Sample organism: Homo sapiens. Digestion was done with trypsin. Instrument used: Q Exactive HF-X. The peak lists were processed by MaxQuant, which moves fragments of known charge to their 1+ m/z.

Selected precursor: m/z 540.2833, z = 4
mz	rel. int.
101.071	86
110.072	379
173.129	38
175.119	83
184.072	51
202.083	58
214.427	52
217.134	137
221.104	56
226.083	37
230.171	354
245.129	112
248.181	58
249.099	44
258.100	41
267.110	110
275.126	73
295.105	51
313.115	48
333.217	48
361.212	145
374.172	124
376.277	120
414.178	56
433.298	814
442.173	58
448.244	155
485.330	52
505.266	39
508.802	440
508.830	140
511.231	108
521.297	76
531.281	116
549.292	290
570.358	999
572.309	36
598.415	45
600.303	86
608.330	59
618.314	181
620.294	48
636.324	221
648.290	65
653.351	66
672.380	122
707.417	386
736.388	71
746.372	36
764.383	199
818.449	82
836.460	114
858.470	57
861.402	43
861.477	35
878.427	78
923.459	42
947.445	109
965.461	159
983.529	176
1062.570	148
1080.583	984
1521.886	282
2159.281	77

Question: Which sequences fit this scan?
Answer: (tmt)-MSTSQNSIPFEHHGK(tmt)
Probability correct: 0.99

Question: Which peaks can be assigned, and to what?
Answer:
m/z 101.071: imm(Q)
m/z 110.072: imm(H)
m/z 184.072: int(NS-18)
m/z 202.083: int(NS)
m/z 217.134: int(PF-28)
m/z 230.171: cleaved tag
m/z 245.129: int(PF)
m/z 249.099: int(EH-18)
m/z 267.110: int(EH)
m/z 275.126: int(HH)
m/z 333.217: a1
m/z 361.212: b1
m/z 374.172: int(PFE)
m/z 376.277: y1
m/z 414.178: int(FEH)
m/z 433.298: y2
m/z 448.244: b2
m/z 511.231: int(PFEH)
m/z 521.297: a3
m/z 531.281: b3-18
m/z 549.292: b3
m/z 570.358: y3
m/z 608.330: a4
m/z 618.314: b4-18
m/z 636.324: b4
m/z 648.290: int(PFEHH)
m/z 707.417: y4
m/z 736.388: a5
m/z 746.372: b5-18
m/z 764.383: b5
m/z 818.449: y5-18
m/z 836.460: y5
m/z 861.402: b6-17
m/z 878.427: b6
m/z 947.445: b7-18
m/z 965.461: b7
m/z 983.529: y6
m/z 1062.570: y7-18
m/z 1080.583: y7

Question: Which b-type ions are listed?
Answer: b1, b2, b3, b4, b5, b6 and b7.

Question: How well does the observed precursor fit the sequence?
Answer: The theoretical m/z is 540.2833, which gives an error of -0.1 ppm.